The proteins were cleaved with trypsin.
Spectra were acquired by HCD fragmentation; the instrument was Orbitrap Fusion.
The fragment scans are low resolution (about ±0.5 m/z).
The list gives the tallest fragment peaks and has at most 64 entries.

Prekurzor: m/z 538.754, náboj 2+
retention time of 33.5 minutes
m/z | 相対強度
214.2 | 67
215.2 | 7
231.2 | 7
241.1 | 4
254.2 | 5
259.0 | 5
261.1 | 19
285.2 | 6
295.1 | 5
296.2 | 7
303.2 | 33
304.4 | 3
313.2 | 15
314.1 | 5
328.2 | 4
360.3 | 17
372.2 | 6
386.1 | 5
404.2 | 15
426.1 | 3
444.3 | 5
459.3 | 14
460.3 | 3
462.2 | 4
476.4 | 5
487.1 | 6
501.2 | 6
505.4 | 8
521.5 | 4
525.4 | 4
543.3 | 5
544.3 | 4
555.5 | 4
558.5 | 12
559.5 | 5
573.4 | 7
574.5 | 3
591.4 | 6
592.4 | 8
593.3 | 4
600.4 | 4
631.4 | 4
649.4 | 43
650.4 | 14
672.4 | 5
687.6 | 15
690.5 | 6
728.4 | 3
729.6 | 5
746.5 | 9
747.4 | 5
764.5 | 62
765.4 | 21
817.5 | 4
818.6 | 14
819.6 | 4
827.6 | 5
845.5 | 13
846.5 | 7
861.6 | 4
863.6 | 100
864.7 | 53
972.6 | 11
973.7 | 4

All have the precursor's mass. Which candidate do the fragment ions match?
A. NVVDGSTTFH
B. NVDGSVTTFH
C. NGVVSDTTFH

Which one? A, NVVDGSTTFH.

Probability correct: 99%
Peak labels: 214.2 b2 | 296.2 b3-NH3 | 303.2 y2 | 313.2 b3 | 404.2 y3 | 505.4 y4 | 592.4 y5 | 593.3 y5 13C | 631.4 y6-H2O | 649.4 y6 | 650.4 y6 13C | 746.5 a8 or y7-H2O | 764.5 y7 | 765.4 y7 13C | 845.5 y8-H2O | 846.5 y8-H2O 13C | 863.6 y8 | 864.7 y8 13C